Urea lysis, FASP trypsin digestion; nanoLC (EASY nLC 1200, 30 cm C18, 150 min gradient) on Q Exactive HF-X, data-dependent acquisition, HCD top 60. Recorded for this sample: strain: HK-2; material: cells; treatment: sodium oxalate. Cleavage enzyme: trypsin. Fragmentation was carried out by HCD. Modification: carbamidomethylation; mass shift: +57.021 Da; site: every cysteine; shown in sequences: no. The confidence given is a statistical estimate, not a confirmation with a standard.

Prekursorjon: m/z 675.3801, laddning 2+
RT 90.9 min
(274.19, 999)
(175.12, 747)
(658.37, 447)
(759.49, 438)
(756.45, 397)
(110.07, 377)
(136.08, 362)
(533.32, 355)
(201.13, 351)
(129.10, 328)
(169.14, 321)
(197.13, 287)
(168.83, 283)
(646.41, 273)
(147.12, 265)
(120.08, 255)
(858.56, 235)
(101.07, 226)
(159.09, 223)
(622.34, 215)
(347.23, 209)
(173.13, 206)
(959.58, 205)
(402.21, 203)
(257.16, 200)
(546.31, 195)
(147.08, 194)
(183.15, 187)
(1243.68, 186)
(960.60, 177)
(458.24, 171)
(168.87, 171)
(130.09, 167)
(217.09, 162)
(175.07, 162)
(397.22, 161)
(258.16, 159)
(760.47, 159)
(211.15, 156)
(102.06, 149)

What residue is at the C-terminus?
That is lysine (K).

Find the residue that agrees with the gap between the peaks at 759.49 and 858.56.
A residue mass of 99.07, that of valine (V), matches the observed gap of 99.07.

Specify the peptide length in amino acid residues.
Residue count: 12.

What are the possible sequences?
SSDTTVLIWSLK (firm, 99%)

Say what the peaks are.
129.10 is y1-H2O, 130.09 is y1-NH3, 147.08 is a2, 147.12 is y1, 159.09 is immonium W, 175.07 is b2, 347.23 is y3, 533.32 is y4, 646.41 is y5, 759.49 is y6, 858.56 is y7

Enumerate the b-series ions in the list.
b2.

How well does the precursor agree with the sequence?
Calculated m/z 675.3692 implies an error of +16.2 ppm.